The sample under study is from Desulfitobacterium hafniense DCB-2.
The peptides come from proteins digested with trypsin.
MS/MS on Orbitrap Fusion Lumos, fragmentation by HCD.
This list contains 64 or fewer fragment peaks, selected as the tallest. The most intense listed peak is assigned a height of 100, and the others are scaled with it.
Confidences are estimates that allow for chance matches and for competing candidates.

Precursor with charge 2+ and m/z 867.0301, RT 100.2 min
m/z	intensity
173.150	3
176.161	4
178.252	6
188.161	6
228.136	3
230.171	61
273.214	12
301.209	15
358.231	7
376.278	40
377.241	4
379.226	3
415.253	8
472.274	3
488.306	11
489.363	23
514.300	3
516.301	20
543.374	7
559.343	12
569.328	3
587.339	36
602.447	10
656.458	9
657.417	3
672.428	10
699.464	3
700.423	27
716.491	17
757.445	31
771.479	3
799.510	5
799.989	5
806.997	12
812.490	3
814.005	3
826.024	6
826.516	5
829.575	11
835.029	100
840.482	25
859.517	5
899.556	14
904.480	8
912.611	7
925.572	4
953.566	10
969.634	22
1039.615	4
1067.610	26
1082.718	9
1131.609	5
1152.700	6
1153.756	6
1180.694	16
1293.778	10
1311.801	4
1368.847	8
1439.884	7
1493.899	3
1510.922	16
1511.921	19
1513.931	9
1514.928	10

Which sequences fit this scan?
(+229.16)-AGGTALGM(+15.99)INLLK(+229.16) (confident, 99%)

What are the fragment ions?
230.17 (tag ion); 273.21 (a1); 301.21 (b1); 358.23 (b2); 376.28 (y1); 415.25 (b3); 488.31 (a4); 489.36 (y2); 516.30 (b4); 559.34 (a5); 569.33 (b5-H2O); 587.34 (b5); 602.45 (y3); 672.43 (a6); 699.46 (y4-NH3); 700.42 (b6); 716.49 (y4); 757.45 (b7); 829.58 (y5); 835.03 (p-CH4SO(2+)); 840.48 (b8-CH4SO); 904.48 (b8); 912.61 (y6-CH4SO); 953.57 (b9-CH4SO); 969.63 (y7-CH4SO); 1067.61 (b10-CH4SO); 1082.72 (y8-CH4SO); 1131.61 (b10); 1153.76 (y9-CH4SO); 1180.69 (b11-CH4SO); 1293.78 (b12-CH4SO); 1368.85 (y12-CH4SO)

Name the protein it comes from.
Purine operon repressor, PurR (Dhaf_0089, B8FY53), residues 209 to 221.

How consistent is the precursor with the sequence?
The theoretical m/z is 867.0234, which gives an error of +7.7 ppm.

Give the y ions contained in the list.
y1, y2, y3, y4 and y5.